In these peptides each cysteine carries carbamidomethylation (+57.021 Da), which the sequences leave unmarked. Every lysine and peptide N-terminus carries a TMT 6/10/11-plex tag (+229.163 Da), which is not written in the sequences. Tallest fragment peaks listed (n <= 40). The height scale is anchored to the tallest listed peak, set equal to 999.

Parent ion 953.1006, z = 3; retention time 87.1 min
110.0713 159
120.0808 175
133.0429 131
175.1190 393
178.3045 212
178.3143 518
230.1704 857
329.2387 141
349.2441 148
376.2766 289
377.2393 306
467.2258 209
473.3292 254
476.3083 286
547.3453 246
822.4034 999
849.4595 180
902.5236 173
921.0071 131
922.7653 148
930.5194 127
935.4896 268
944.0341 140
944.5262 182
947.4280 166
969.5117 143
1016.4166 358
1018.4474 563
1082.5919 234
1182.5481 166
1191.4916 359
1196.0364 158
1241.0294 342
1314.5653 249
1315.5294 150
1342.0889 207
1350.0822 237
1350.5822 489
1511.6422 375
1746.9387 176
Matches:
1. FVACDICSFPVCRPCYEYER, high, 90%
Mods: only the fixed ones
Molecular formula: C122[13C]4H186N31[15N]O36S4
Backbone bonds with an ion: 9 of 19
Peak labels:
mz,ion
120.0808,imm(F)
133.0429,imm(C(cam))
175.1190,y1+
230.1704,intact tag
349.2441,a1+
377.2393,b1+
467.2258,y3+
476.3083,b2+
547.3453,b3+
822.4034,b5+
935.4896,b6+
947.4280,p-NH3+++
1016.4166,y7+
1018.4474,y15++
1182.5481,b8+
1191.4916,y18++
1196.0364,b17++
1241.0294,y19++
1315.5294,y9-NH3+
1342.0889,b19++
1511.6422,y11-NH3+

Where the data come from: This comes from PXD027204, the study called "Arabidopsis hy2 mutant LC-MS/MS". Origin (species): Arabidopsis thaliana. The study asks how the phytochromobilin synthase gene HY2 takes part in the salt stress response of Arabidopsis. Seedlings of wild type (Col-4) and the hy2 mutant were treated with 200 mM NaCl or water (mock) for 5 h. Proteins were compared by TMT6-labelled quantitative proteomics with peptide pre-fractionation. Sample details: strain: Col-4; material: seedlings; genotype: wild type; medium: half-strength Murashige and Skoog, 1% sucrose, agar; fraction: 5. Protease used: trypsin. Acquisition: HCD on Orbitrap Fusion Lumos.